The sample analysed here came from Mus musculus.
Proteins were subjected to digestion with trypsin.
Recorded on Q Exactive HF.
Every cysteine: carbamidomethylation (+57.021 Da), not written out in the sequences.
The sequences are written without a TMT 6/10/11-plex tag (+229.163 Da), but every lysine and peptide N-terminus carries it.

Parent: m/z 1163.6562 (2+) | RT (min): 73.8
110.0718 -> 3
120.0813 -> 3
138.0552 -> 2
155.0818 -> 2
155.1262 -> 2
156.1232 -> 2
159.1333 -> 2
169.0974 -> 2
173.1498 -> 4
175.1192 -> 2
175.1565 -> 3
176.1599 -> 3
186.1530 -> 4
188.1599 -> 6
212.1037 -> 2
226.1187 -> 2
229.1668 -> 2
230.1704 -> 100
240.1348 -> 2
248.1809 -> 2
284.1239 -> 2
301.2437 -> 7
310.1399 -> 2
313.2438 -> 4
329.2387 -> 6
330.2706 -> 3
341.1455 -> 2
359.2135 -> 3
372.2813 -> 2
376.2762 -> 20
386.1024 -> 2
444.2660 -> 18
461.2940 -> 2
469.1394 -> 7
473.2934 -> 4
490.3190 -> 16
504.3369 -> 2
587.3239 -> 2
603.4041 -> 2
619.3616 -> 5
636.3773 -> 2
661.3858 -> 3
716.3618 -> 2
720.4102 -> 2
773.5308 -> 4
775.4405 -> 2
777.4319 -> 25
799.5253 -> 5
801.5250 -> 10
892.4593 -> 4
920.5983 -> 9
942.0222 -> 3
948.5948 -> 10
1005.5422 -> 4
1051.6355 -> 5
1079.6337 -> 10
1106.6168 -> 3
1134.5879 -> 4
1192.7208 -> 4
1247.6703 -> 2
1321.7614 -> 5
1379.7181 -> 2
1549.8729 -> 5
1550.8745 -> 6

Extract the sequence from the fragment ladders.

Converting the precursor at m/z 1163.6562 (2+) to neutral mass gives 2325.298 Da.

Series: y; read from: C-terminus; start: water plus a proton (19.018):
y1 376.2762: +357.2584 = K(+229.16)
y2 490.3190: +114.0428 = N
y3 619.3616: +129.0426 = E
y4 720.4102: +101.0486 = T
y5 777.4319: +57.0217 = G
y6 892.4593: +115.0274 = D
y7 1005.5422: +113.0829 = L/I
y8 1134.5879: +129.0457 = E
y9 1247.6703: +113.0824 = L/I
From the end of the y ladder to the whole peptide (MH+): 1078.63 = a gap, not read here

For the b series, read from the N-terminus and start from a proton (1.007):
b1 329.2387: +328.2314 = V with the terminal +229.16
b2 444.2660: +115.0273 = D
b3 801.5250: +357.2590 = K(+229.16)
b4 948.5948: +147.0698 = F
b5 1079.6337: +131.0389 = M
b6 1192.7208: +113.0871 = L/I
b7 1321.7614: +129.0406 = E
b9 1549.8729: +228.1115 = a gap consistent with D + L/I, or E + V, or M + P

The peptide that matches is VDKFMIELDGTENK, with a calculated mass of 2325.286 Da. Caveat: nothing in these steps tells L from I.

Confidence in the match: 0.99
Annotated peaks: 120.0813 Imm-F, 230.1704 cleaved tag, 301.2437 a1, 329.2387 b1, 376.2762 y1, 444.2660 b2, 473.2934 y2-NH3, 490.3190 y2, 619.3616 y3, 636.3773 KFM internal, 661.3858 b7++, 720.4102 y4, 773.5308 a3, 775.4405 b9++, 777.4319 y5, 801.5250 b3, 892.4593 y6, 920.5983 a4, 942.0222 y12++, 948.5948 b4, 1005.5422 y7, 1051.6355 a5, 1079.6337 b5, 1134.5879 y8, 1192.7208 b6, 1247.6703 y9, 1321.7614 b7, 1549.8729 b9, 1550.8745 b9 13C